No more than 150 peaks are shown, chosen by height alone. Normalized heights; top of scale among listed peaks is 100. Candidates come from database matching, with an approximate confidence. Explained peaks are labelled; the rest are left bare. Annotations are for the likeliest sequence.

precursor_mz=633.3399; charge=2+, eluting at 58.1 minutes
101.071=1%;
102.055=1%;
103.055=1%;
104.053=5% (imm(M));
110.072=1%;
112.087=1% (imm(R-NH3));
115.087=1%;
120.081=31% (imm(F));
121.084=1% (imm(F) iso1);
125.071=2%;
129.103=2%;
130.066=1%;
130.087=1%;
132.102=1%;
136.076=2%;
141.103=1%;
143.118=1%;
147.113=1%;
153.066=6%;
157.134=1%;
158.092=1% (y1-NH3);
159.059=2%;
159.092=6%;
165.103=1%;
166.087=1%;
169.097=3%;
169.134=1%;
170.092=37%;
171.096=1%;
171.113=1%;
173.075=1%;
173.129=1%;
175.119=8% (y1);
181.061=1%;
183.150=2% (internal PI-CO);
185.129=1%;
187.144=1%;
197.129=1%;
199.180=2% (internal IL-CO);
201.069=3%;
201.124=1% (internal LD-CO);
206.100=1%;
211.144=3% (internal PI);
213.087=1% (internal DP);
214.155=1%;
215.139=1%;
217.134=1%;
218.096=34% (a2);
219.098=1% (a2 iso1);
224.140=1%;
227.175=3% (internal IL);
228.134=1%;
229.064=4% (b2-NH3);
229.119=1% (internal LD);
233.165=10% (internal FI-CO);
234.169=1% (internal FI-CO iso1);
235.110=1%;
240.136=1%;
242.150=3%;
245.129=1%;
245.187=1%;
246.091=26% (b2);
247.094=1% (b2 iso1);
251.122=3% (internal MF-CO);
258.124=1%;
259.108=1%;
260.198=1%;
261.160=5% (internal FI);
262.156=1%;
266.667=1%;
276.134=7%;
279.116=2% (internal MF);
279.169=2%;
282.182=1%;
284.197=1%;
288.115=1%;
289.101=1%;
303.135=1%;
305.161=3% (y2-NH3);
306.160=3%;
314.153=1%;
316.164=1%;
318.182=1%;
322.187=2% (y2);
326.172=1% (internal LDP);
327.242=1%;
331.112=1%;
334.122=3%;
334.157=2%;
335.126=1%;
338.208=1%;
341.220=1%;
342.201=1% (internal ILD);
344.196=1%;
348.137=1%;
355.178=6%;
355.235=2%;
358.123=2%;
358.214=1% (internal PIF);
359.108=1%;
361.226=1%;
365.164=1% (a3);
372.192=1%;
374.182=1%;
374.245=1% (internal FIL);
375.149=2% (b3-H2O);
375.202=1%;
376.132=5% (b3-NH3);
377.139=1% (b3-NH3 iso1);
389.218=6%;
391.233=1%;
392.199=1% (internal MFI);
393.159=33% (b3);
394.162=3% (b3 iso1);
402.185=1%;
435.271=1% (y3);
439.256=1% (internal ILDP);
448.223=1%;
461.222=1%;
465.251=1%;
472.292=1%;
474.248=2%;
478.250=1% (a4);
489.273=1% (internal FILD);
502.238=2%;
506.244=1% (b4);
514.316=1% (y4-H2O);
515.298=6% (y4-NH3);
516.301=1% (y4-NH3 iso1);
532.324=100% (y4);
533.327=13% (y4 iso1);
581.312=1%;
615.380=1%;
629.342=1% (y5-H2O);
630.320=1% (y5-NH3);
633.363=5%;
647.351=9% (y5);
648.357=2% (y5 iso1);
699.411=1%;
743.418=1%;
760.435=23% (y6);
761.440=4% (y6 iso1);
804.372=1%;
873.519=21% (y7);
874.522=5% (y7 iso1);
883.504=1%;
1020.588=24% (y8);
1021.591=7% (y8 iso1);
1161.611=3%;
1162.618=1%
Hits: {"NMFILDPIFR": 0.99}
PTMs: none | Molecular formula: C60H92N14O14S | Calculated monoisotopic mass: 1264.6638 Da | Intensity explained: 73% | Bonds covered: 8 of 9 | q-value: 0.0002 | Neutral mass: 1264.665 Da | Cleavage: one end was not made by the enzyme

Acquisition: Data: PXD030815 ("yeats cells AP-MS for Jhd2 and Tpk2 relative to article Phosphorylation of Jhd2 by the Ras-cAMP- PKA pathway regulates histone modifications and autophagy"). The sample was obtained from Saccharomyces cerevisiae. Experimental condition: material: affinity-purified protein complexes from cell lysate; medium: YPD rich medium; time: grown to OD600 1.0; extract: anti-FLAG or IgG bead affinity purification, on-bead trypsin digest. The digestion used trypsin. The fragmentation method was HCD, and the measurements were made on Q Exactive HF.